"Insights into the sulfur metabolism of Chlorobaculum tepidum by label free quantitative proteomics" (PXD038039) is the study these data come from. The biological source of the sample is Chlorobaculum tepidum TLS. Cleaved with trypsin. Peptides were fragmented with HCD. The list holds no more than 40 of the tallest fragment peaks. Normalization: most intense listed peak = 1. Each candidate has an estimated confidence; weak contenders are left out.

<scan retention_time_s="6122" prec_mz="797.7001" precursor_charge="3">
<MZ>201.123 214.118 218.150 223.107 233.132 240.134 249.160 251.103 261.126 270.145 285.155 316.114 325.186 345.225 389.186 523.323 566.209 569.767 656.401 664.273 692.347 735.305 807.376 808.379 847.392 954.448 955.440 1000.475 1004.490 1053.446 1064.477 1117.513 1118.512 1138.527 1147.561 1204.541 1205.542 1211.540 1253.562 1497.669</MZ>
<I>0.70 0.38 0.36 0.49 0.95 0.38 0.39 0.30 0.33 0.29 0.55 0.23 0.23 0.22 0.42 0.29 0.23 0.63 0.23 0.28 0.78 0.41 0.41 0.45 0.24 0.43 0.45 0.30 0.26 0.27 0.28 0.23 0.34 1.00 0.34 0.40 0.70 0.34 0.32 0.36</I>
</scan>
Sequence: TVSYGEEKPFDPGHNEEAWAK
Certainty: good, 90%
PTMs: none | Molecular formula: C107H151N27O36 | Error: -1.3 ppm | Intensity explained: 25% | Backbone bonds with an ion: 6 of 20 | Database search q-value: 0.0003 | Source protein: Peptidoglycan-associated lipoprotein (pal, Q8KEP8) | Protein positions: 141-161 | Measured neutral mass: 2390.078 Da | Cleavage: one end was not made by the enzyme
Peak assignments:
b2: 201.123
y2: 218.150
b3-H2O: 270.145
internal-GEE: 316.114
b10^2: 569.767
y7: 847.392
b10: 1138.527
b11: 1253.562
y13: 1497.669